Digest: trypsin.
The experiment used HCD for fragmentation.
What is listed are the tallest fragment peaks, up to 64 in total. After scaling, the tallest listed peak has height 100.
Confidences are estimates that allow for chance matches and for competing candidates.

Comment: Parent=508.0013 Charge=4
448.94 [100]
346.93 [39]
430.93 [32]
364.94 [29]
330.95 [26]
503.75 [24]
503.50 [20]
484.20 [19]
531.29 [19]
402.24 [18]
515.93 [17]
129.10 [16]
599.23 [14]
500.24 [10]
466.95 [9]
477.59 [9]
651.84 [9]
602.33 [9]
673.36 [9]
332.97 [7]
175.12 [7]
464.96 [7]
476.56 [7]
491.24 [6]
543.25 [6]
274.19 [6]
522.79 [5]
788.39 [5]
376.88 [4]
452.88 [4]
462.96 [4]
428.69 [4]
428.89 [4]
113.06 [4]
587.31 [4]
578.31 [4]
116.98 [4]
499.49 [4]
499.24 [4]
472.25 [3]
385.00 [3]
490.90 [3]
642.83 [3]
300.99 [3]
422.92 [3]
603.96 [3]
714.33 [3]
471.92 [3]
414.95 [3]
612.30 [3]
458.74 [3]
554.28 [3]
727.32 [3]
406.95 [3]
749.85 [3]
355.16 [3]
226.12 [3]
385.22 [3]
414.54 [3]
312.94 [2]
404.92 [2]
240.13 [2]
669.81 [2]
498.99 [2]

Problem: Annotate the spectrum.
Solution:
  175.12 y1
  274.19 y2
  402.24 y3
  531.29 y4
  602.33 y5
  673.36 y6
  788.39 y7
  458.74 y8++
  522.79 y9++
  587.31 y10++
  651.84 y11++
  477.59 y12+++
  515.93 y13+++
  554.28 y14+++
  484.20 b4
  599.23 b5
  727.32 b6
  428.69 b7++
  414.54 b10+++
  452.88 b11+++
  714.33 b12++
  476.56 b12+++
  749.85 b13++
  500.24 b13+++
  543.25 b14+++
  385.22 y3-NH3
  578.31 y10-H2O++
  642.83 y11-H2O++
  355.16 b6-H2O++
  612.30 b10-H2O++
  669.81 b11-H2O++
  503.50 precursor-H2O++++
  503.75 precursor-NH3++++

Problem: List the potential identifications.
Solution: [Gln->pyro-Glu]-QEKDDKEEKKDAAEQVR (confidence 0.99)

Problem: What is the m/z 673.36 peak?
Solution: That's y6 at m/z 673.36, in other words the last 6 residues (AAEQVR), charge 1+.

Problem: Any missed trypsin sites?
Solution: 4, C-terminal to K3, K6, K9 and K10.